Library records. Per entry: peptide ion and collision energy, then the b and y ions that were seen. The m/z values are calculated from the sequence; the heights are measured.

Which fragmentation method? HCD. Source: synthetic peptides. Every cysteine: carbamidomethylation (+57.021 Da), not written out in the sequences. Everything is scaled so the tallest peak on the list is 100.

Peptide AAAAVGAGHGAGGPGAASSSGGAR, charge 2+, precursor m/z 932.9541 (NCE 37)
    143.081,11 "b(2)"
    175.119,8 "y(1)"
    214.119,45 "b(3)"
    285.156,43 "b(4)"
    303.178,3 "y(3)"
    360.199,7 "y(4)"
    384.224,5 "b(5)"
    441.246,9 "b(6)"
    447.231,6 "y(5)"
    512.283,2 "b(7)"
    516.247,1 "y(13)++"
    534.263,8 "y(6)"
    569.304,4 "b(8)"
    621.295,12 "y(7)"
    648.806,31 "y(16)++"
    677.316,11 "y(17)++"
    692.332,16 "y(8)"
    706.363,10 "b(9)"
    712.835,6 "y(18)++"
    741.346,20 "y(19)++"
    763.385,17 "b(10)"
    781.869,7 "b(21)++"
    790.880,14 "y(20)++"
    820.391,5 "y(10)"
    826.398,9 "y(21)++"
    834.422,7 "b(11)"
    861.917,6 "y(22)++"
    891.443,3 "b(12)"
    897.435,1 "y(23)++"
    917.444,32 "y(11)"
    948.465,5 "b(13)"
    974.465,22 "y(12)"
    1031.486,51 "y(13)"
    1102.524,34 "y(14)"
    1159.545,100 "y(15)"
    1173.576,2 "b(16)"
    1244.613,2 "b(17)"
    1296.604,21 "y(16)"
    1353.625,31 "y(17)"
    1424.662,9 "y(18)"
    1481.684,46 "y(19)"
    1580.752,8 "y(20)"
    1651.790,2 "y(21)"

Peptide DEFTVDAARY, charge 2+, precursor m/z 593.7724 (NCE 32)
    182.081,14 "y(1)"
    245.077,71 "b(2)"
    392.145,13 "b(3)"
    409.219,9 "y(3)"
    480.257,42 "y(4)"
    493.193,7 "b(4)"
    595.283,84 "y(5)"
    694.352,75 "y(6)"
    795.400,100 "y(7)"
    942.468,53 "y(8)"

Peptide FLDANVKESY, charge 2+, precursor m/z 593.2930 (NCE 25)
    182.081,14 "y(1)"
    261.160,35 "b(2)"
    269.113,9 "y(2)"
    376.187,18 "b(3)"
    447.224,4 "b(4)"
    502.756,3 "b(9)++"
    519.759,3 "y(9)++"
    526.251,20 "y(4)"
    561.267,3 "b(5)"
    625.319,10 "y(5)"
    660.335,5 "b(6)"
    739.362,16 "y(6)"
    810.399,19 "y(7)"
    917.473,7 "b(8)"
    925.426,100 "y(8)"
    1004.505,10 "b(9)"
    1038.510,11 "y(9)"

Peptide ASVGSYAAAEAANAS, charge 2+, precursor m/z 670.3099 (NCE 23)
    106.050,33 "y(1)"
    159.076,47 "b(2)"
    177.087,100 "y(2)"
    258.145,15 "b(3)"
    291.130,78 "y(3)"
    315.166,45 "b(4)"
    362.167,30 "y(4)"
    402.198,30 "b(5)"
    433.204,80 "y(5)"
    562.247,60 "y(6)"
    565.262,43 "b(6)"
    633.284,55 "y(7)"
    636.299,58 "b(7)"
    704.321,40 "y(8)"
    707.336,65 "b(8)"
    775.358,35 "y(9)"
    778.373,47 "b(9)"
    907.416,83 "b(10)"
    978.453,78 "b(11)"
    1049.490,73 "b(12)"
    1163.533,43 "b(13)"

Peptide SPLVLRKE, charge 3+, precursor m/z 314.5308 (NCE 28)
    148.060,5 "y(1)"
    185.092,6 "b(2)"
    273.174,4 "y(4)++"
    276.155,6 "y(2)"
    322.708,32 "y(5)++"
    379.250,36 "y(6)++"
    427.777,16 "y(7)++"
    432.257,12 "y(3)"
    545.341,94 "y(4)"
    644.409,100 "y(5)"
    757.493,44 "y(6)"

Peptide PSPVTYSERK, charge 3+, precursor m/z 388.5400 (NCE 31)
    147.113,45 "y(1)"
    152.111,2 "y(2)++"
    185.092,49 "b(2)"
    260.148,6 "y(4)++"
    303.214,15 "y(2)"
    341.680,5 "y(5)++"
    381.213,24 "b(4)"
    392.203,12 "y(6)++"
    432.257,11 "y(3)"
    441.738,6 "y(7)++"
    482.261,8 "b(5)"
    490.264,20 "y(8)++"
    519.289,93 "y(4)"
    533.780,21 "y(9)++"
    682.352,53 "y(5)"
    783.400,100 "y(6)"
    882.468,27 "y(7)"

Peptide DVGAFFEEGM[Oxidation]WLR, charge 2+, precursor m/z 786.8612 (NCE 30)
    175.119,20 "y(1)"
    215.103,35 "b(2)"
    272.124,100 "b(3)"
    288.203,10 "y(2)"
    343.161,59 "b(4)"
    474.282,12 "y(3)"
    490.230,19 "b(5)"
    542.250,7 "y(8)++"
    615.784,5 "y(9)++"
    621.318,4 "y(4)"
    637.298,4 "b(6)"
    678.339,39 "y(5)"
    766.341,1 "b(7)"
    807.382,46 "y(6)"
    936.424,69 "y(7)"
    1083.493,87 "y(8)"
    1230.561,57 "y(9)"
    1301.598,7 "y(10)"
    1358.620,18 "y(11)"

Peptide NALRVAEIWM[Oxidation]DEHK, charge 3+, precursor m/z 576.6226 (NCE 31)
    147.113,20 "y(1)"
    186.087,15 "b(2)"
    207.111,6 "y(3)++"
    228.140,5 "b(4)++"
    277.674,3 "b(5)++"
    284.172,17 "y(2)"
    299.171,2 "b(3)"
    313.193,3 "b(6)++"
    338.142,5 "y(5)++"
    377.714,10 "b(7)++"
    413.214,9 "y(3)"
    431.182,23 "y(6)++"
    455.272,3 "b(4)"
    487.724,11 "y(7)++"
    527.296,4 "b(9)++"
    528.241,24 "y(4)"
    554.341,4 "b(5)"
    625.378,11 "b(6)"
    675.277,47 "y(5)"
    754.421,100 "b(7)"
    771.890,23 "y(12)++"
    791.378,3 "b(13)++"
    807.409,11 "y(13)++"
    861.356,50 "y(6)"
    867.505,48 "b(8)"
    974.440,5 "y(7)"
    1053.584,5 "b(9)"
    1103.483,2 "y(8)"

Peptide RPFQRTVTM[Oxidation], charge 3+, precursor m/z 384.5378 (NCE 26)
    166.053,46 "y(1)"
    254.161,11 "b(2)"
    267.101,16 "y(2)"
    343.198,7 "b(5)++"
    393.722,21 "b(6)++"
    401.230,4 "b(3)"
    443.256,58 "b(7)++"
    493.780,100 "b(8)++"
    623.318,3 "y(5)"
    751.377,2 "y(6)"